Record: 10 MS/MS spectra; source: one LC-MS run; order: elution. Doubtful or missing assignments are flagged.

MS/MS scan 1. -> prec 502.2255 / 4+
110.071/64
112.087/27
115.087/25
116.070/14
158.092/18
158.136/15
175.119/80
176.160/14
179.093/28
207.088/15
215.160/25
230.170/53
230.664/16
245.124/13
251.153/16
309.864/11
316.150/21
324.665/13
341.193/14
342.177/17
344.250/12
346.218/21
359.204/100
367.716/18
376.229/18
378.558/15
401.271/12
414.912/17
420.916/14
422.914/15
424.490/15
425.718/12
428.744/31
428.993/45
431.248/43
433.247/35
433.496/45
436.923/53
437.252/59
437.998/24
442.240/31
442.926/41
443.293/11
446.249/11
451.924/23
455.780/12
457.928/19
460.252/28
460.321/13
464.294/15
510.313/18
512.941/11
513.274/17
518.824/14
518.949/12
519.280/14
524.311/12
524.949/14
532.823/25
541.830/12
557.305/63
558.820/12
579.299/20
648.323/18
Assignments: 175.119 = y1, 359.204 = y3, 251.153 = b2++, 513.274 = b4++, 158.092 = y1-NH3, 245.124 = y2-NH3, 341.193 = y3-H2O, 342.177 = y3-NH3, 442.240 = y4-H3PO4, 579.299 = y5-H3PO4, 464.294 = b4-H3PO4++, 532.823 = b5-H3PO4++, 110.071 = immonium H, 112.087 = immonium R-NH3, 230.170 = tag ion
Ranked matches:
#1 (+229.16)-RDK(+229.16)S(+79.97)HS(+79.97)HT(+79.97)PSR | 0.95

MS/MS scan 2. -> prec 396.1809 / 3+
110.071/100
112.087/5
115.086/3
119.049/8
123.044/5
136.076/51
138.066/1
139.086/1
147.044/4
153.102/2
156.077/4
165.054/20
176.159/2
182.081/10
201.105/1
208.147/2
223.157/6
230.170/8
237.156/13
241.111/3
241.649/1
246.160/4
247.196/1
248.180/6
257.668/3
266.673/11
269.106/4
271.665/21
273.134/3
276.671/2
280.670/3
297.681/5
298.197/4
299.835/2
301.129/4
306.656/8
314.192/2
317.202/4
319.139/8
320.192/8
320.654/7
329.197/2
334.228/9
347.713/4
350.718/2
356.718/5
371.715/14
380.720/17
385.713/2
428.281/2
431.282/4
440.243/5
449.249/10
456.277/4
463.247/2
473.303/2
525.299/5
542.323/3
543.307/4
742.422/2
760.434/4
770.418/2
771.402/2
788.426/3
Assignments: 182.081 = y1, 319.139 = y2, 317.202 = b1, 473.303 = b2, 237.156 = b2++, 320.654 = b3++, 301.129 = y2-H2O, 456.277 = b2-NH3, 542.323 = b3-H3PO4, 271.665 = b3-H3PO4++, 320.192 = b4-H3PO4++, 770.418 = b5-H3PO4, 385.713 = b5-H3PO4++, 241.111 = internal-MH-CO, 269.106 = internal-MH, 110.071 = immonium H, 112.087 = immonium R-NH3, 136.076 = immonium Y, 230.170 = tag ion
Ranked matches:
#1 (+229.16)-SRS(+79.97)PMHY | 0.99

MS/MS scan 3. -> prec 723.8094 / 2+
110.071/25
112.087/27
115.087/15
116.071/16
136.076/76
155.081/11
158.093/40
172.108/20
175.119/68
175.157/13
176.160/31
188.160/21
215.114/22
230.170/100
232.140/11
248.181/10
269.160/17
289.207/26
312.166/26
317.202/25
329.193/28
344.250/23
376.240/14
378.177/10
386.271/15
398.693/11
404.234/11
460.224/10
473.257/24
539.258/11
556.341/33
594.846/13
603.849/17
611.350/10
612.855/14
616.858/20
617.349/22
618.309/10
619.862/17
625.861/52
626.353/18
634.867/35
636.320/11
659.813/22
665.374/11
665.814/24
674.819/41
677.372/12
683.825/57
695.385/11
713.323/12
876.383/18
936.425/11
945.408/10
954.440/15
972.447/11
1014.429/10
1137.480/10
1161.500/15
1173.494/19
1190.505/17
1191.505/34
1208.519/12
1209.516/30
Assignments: 175.119 = y1, 232.140 = y2, 539.258 = y5, 713.323 = y7, 876.383 = y8, 317.202 = b1, 404.234 = b2, 158.093 = y1-NH3, 215.114 = y2-NH3, 378.177 = y3-NH3, 945.408 = y9-H3PO4, 473.257 = b3-H3PO4, 636.320 = b4-H3PO4, 954.440 = b8-H3PO4, 289.207 = a1, 376.240 = a2, 674.819 = parent-H3PO4++, 112.087 = immonium R-NH3, 136.076 = immonium Y, 230.170 = tag ion
Ranked matches:
#1 (+229.16)-SSS(+79.97)YSSSGYGR | 0.98

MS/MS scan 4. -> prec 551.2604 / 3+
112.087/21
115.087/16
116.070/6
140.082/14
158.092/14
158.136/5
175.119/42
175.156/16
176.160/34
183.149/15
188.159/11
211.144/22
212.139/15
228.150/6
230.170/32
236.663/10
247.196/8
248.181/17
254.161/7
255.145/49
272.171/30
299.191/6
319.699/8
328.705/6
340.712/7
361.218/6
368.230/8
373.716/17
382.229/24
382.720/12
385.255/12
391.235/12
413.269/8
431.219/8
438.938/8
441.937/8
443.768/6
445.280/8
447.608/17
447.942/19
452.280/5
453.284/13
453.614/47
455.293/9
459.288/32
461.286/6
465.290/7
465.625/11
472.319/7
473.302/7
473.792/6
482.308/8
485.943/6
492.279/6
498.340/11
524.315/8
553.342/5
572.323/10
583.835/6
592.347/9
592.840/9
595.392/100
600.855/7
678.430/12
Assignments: 175.119 = y1, 272.171 = y2, 385.255 = y3, 498.340 = y4, 595.392 = y5, 158.092 = y1-NH3, 254.161 = y2-H2O, 255.145 = y2-NH3, 368.230 = y3-NH3, 678.430 = y6-H3PO4, 455.293 = b2-H3PO4, 228.150 = b2-H3PO4++, 112.087 = immonium R-NH3, 230.170 = tag ion
Ranked matches:
#1 (+229.16)-S(+79.97)RS(+79.97)RT(+79.97)PLLPR | 0.90

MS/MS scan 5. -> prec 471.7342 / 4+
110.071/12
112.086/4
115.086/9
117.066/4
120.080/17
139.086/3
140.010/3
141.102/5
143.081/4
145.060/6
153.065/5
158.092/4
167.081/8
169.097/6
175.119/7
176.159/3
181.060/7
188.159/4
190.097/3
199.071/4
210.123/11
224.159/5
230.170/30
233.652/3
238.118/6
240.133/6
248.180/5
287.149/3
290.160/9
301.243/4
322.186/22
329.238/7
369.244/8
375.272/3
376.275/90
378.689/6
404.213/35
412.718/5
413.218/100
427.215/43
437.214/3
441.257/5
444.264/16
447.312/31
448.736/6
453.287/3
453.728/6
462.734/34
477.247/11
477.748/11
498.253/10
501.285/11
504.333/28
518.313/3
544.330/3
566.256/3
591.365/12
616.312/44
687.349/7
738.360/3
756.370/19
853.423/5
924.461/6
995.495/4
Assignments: 376.275 = y1, 447.312 = y2, 224.159 = y2++, 504.333 = y3, 591.365 = y4, 329.238 = b1, 444.264 = b2, 501.285 = b3, 616.312 = b4, 687.349 = b5, 756.370 = b6-H3PO4, 853.423 = b7-H3PO4, 924.461 = b8-H3PO4, 995.495 = b9-H3PO4, 301.243 = a1, 240.133 = internal-PAA, 230.170 = tag ion
Ranked matches:
#1 (+229.16)-VN(+0.98)GDAS(+79.97)PAAAESGAK(+229.16) | 0.45
#2 something else | 0.55

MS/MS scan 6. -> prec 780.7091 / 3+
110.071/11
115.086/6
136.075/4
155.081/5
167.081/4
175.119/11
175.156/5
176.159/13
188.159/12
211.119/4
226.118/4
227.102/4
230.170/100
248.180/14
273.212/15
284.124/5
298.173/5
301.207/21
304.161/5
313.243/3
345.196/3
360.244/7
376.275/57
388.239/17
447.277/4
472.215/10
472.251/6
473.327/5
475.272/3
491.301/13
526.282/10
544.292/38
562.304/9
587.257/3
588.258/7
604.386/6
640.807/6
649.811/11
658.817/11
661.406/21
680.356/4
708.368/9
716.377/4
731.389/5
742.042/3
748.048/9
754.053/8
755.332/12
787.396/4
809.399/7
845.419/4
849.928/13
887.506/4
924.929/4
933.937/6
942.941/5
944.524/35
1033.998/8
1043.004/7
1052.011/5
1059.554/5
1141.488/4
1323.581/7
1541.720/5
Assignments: 376.275 = y1, 491.301 = y2, 604.386 = y3, 661.406 = y4, 887.506 = y6, 944.524 = y7, 1059.554 = y8, 708.368 = y11++, 849.928 = y14++, 301.207 = b1, 388.239 = b2, 475.272 = b3, 544.292 = b4-H3PO4, 649.811 = b11-H3PO4++, 933.937 = b17-H3PO4++, 273.212 = a1, 360.244 = a2, 447.277 = a3, 748.048 = parent-H3PO4+++, 155.081 = internal-PG, 227.102 = internal-PE, 284.124 = internal-PGE, 472.215 = internal-ARED, 230.170 = tag ion
Ranked matches:
#1 (+229.16)-ASSS(+79.97)PGEAREDGPEGLDK(+229.16) | 0.98

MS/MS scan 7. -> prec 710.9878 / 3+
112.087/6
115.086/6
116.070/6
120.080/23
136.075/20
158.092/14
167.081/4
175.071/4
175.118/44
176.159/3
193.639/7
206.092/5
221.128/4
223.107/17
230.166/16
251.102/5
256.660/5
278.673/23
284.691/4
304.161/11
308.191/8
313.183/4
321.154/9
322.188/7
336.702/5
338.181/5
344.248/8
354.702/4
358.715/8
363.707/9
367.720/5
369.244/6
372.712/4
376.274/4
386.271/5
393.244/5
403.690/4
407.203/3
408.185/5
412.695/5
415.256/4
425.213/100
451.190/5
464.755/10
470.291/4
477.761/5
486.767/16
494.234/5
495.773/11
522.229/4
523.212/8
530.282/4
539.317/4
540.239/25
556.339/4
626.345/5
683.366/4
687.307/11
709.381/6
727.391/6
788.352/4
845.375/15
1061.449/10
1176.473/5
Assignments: 175.118 = y1, 338.181 = y2, 425.213 = y3, 540.239 = y4, 687.307 = y5, 788.352 = y6, 845.375 = y7, 386.271 = b1, 193.639 = b1++, 495.773 = b7++, 158.092 = y1-NH3, 321.154 = y2-NH3, 407.203 = y3-H2O, 408.185 = y3-NH3, 522.229 = y4-H2O, 523.212 = y4-NH3, 470.291 = b2-NH3, 556.339 = b3-H2O, 278.673 = b3-H2O++, 322.188 = b4-H2O++, 372.712 = b5-H2O++, 486.767 = b7-H2O++, 530.282 = b8-H3PO4++, 175.071 = internal-SS, 223.107 = internal-SY-CO, 251.102 = internal-SY, 112.087 = immonium R-NH3, 120.080 = immonium F, 136.075 = immonium Y
Ranked matches:
#1 (+229.16)-RTSSTLDS(+79.97)EGTFN(+0.98)SYR | 0.70
#2 something else | 0.30

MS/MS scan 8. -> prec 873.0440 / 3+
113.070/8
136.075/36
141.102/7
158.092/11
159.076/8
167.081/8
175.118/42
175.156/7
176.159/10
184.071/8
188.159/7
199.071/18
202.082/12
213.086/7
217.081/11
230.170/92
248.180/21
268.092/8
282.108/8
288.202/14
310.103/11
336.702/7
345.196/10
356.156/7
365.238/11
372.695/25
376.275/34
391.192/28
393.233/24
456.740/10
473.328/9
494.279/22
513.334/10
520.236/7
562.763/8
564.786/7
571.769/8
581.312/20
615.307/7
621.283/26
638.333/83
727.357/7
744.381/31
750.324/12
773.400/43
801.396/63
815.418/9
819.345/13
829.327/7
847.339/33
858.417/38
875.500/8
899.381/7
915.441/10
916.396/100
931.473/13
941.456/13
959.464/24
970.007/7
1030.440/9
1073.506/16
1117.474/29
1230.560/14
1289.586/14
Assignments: 175.118 = y1, 391.192 = y3, 520.236 = y4, 621.283 = y5, 750.324 = y6, 393.233 = b1, 494.279 = b2, 581.312 = b3, 638.333 = b4, 801.396 = b5, 858.417 = b6, 959.464 = b7, 1073.506 = b8, 1289.586 = b10, 158.092 = y1-NH3, 819.345 = y7-H3PO4, 916.396 = y8-H3PO4, 1030.440 = y9-H3PO4, 1117.474 = y10-H3PO4, 1230.560 = y11-H3PO4, 941.456 = b7-H2O, 365.238 = a1, 773.400 = a5, 931.473 = a7, 159.076 = internal-GT, 184.071 = internal-NS-H2O, 199.071 = internal-SE-H2O, 202.082 = internal-NS, 217.081 = internal-SE, 136.075 = immonium Y, 230.170 = tag ion
Ranked matches:
#1 (+229.16)-YTSGYGTNSELSNPS(+79.97)ETESER | 0.99

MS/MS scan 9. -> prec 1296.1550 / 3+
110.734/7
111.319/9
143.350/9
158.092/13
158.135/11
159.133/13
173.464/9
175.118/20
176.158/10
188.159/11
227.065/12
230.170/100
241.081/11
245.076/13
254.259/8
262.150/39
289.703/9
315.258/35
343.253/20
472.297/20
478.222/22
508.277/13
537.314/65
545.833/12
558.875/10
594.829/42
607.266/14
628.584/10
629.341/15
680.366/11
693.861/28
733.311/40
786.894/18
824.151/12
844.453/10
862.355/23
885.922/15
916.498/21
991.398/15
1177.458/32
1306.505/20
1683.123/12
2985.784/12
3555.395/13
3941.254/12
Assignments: 175.118 = y1, 262.150 = y2, 478.222 = y4, 607.266 = y5, 343.253 = b1, 472.297 = b2, 537.314 = b5++, 594.829 = b6++, 1177.458 = b15++, 1306.505 = b17++, 158.092 = y1-NH3, 733.311 = y7-H3PO4, 862.355 = y8-H3PO4, 991.398 = y9-H3PO4, 629.341 = b7-H3PO4++, 693.861 = b8-H3PO4++, 786.894 = b10-H3PO4++, 315.258 = a1, 227.065 = internal-ED-H2O, 245.076 = internal-ED, 230.170 = tag ion
Ranked matches:
#1 (+229.16)-IEK(+229.16)EDDS(+79.97)EGEES(+79.97)EEEEEGEEEGS(+79.97)ESESR | 0.98

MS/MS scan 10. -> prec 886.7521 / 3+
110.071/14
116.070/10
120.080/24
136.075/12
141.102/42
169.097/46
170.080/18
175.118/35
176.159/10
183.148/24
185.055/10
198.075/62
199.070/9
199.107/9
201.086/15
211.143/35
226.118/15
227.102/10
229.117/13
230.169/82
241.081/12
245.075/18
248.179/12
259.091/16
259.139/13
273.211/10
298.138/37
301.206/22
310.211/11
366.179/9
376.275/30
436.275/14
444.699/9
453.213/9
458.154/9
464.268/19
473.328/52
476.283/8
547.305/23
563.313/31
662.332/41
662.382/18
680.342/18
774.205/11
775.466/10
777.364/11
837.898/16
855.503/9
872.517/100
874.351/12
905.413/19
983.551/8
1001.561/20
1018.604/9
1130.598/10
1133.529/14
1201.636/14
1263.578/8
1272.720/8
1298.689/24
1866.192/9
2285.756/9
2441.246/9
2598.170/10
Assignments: 175.118 = y1, 476.283 = y4, 563.313 = y5, 662.382 = y6, 775.466 = y7, 872.517 = y8, 1001.561 = y9, 1130.598 = y10, 1201.636 = y11, 1298.689 = y12, 301.206 = b1, 464.268 = b2, 874.351 = b5, 259.139 = y2-NH3, 983.551 = y9-H2O, 547.305 = b3-H3PO4, 662.332 = b4-H3PO4, 905.413 = b6-H3PO4, 1133.529 = b8-H3PO4, 273.211 = a1, 436.275 = a2, 298.138 = internal-EPA, 310.211 = internal-PLV, 136.075 = immonium Y, 230.169 = tag ion
Ranked matches:
#1 (+229.16)-AYT(+79.97)DNELDEPAEEPLVSSITR | 0.99

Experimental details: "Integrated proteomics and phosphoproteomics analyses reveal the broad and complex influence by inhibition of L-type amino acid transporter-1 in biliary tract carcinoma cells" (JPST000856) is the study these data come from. Species of origin: Homo sapiens. Cells treated with JPH203 for 1 day; proteins digested, TMT-labelled, phosphopeptides enriched by immobilized metal affinity chromatography (IMAC) or whole proteome analysed; fractionated; LC-MS/MS on Q Exactive with MS2-based TMT quantitation. Sample conditions: strain: KKU-213; material: biliary tract cancer cells; extract: IMAC phosphopeptide enrichment. The digesting enzyme was trypsin. Measured on Q Exactive.